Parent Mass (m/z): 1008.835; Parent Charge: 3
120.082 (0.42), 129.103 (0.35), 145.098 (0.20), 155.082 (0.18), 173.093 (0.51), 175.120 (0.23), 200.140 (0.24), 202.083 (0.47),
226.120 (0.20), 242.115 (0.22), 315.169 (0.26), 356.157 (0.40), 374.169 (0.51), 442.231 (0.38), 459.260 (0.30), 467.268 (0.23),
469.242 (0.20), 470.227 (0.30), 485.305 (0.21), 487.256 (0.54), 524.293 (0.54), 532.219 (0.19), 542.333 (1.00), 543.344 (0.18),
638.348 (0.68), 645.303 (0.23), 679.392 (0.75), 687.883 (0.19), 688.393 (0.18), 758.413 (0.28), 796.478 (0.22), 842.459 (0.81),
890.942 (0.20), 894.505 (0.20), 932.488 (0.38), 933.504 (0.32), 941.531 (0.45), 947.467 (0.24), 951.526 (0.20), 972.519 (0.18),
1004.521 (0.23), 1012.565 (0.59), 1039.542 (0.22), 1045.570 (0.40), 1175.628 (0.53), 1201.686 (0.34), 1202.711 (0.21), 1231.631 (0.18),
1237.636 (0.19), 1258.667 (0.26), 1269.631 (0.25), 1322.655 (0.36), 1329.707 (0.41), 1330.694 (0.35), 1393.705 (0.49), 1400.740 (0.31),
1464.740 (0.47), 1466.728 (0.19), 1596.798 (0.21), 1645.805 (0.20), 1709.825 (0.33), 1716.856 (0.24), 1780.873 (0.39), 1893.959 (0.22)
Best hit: ATSNIC(cam)TAQALLANMAAM(ox)YAVYHGPAGLK
ID confidence: 99%
Not ruled out: -
Mods: carbamidomethylation on C6 and oxidation on M18 | Elemental formula: C131H210N36O40S3 | Monoisotopic mass: 3023.4667 Da | Share of listed intensity explained: 64% | Bonds covered: 17 of 28 | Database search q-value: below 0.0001 | Precursor neutral mass: 3023.483 Da | Residues whose order the peaks leave open: A1-T2, S3-N4, C6-Q9, A10-L11, N14-M15, P25-K29
Peak labels:
120.082 (0.42) ?, 129.103 (0.35) y1-H2O, 145.098 (0.20) a2, 155.082 (0.18) b2-H2O, 173.093 (0.51) b2, 175.120 (0.23) ?, 200.140 (0.24) ?, 202.083 (0.47) internal SN,
226.120 (0.20) internal GPA, 242.115 (0.22) b3-H2O, 315.169 (0.26) internal SNI, 356.157 (0.40) b4-H2O, 374.169 (0.51) b4, 442.231 (0.38) ?, 459.260 (0.30) a5, 467.268 (0.23) ?,
469.242 (0.20) b5-H2O, 470.227 (0.30) b5-NH3, 485.305 (0.21) y5, 487.256 (0.54) b5, 524.293 (0.54) ?, 532.219 (0.19) ?, 542.333 (1.00) y6, 543.344 (0.18) ?,
638.348 (0.68) ?, 645.303 (0.23) ?, 679.392 (0.75) y7, 687.883 (0.19) ?, 688.393 (0.18) ?, 758.413 (0.28) ?, 796.478 (0.22) ?, 842.459 (0.81) y8,
890.942 (0.20) y17²⁺, 894.505 (0.20) ?, 932.488 (0.38) ?, 933.504 (0.32) ?, 941.531 (0.45) y9, 947.467 (0.24) y18²⁺, 951.526 (0.20) ?, 972.519 (0.18) ?,
1004.521 (0.23) ?, 1012.565 (0.59) y10, 1039.542 (0.22) y20²⁺, 1045.570 (0.40) ?, 1175.628 (0.53) y11, 1201.686 (0.34) ?, 1202.711 (0.21) ?, 1231.631 (0.18) ?,
1237.636 (0.19) y24-CH4SO²⁺, 1258.667 (0.26) y12-CH4SO, 1269.631 (0.25) y24²⁺, 1322.655 (0.36) y12, 1329.707 (0.41) y13-CH4SO, 1330.694 (0.35) ?, 1393.705 (0.49) y13, 1400.740 (0.31) y14-CH4SO,
1464.740 (0.47) y14, 1466.728 (0.19) ?, 1596.798 (0.21) ?, 1645.805 (0.20) ?, 1709.825 (0.33) y16, 1716.856 (0.24) y17-CH4SO, 1780.873 (0.39) y17, 1893.959 (0.22) y18

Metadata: Taxonomy: Arabidopsis thaliana. Recorded for this sample: strain: Col-0; genotype: wild type; material: seedlings (cotyledons); treatment: none (no lincomycin); time: 6 days after sowing; extract: soluble protein fraction. The proteins were cleaved with trypsin. Instrument | Q Exactive.